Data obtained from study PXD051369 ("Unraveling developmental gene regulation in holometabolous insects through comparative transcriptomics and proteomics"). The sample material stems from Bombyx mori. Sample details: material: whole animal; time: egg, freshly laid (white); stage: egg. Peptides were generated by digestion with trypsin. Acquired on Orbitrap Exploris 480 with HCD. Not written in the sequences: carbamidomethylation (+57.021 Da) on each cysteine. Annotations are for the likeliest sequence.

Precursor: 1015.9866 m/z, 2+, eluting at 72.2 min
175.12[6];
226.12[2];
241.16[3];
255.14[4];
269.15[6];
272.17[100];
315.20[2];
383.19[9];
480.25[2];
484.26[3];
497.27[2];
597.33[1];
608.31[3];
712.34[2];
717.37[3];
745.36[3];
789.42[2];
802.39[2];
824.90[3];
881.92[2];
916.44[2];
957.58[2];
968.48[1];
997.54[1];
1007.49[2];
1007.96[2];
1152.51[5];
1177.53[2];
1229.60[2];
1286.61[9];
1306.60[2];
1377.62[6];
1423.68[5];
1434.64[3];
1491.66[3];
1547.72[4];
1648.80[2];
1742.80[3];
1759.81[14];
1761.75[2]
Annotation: y1 = 175.12, y2 = 272.17, y4 = 484.26, y5 = 597.33, y8 = 968.48, y10 = 1229.60, y11 = 1286.61, y12 = 1423.68, y12++ = 712.34, y14 = 1648.80, y14++ = 824.90, y15++ = 881.92, b2 = 269.15, b3 = 383.19, b4 = 480.25, b5 = 608.31, b6 = 745.36, b7 = 802.39, b8 = 916.44, b11 = 1306.60, b12 = 1434.64, b13 = 1547.72, b15 = 1759.81, y2-NH3 = 255.14, b15-NH3 = 1742.80, a2 = 241.16, a6 = 717.37, internal PQ = 226.12
Leading candidate: (+26.02)-LENPQHGNFNEQLPDPR
How sure: 85%
Alternative assignments: none
PTMs: an acetaldehyde adduct on the N-terminus
Calculated mass: 2029.9606 Da
Intensity explained: 88%
Residues the ladder does not order: L1-E2, N10-E11, P14-D15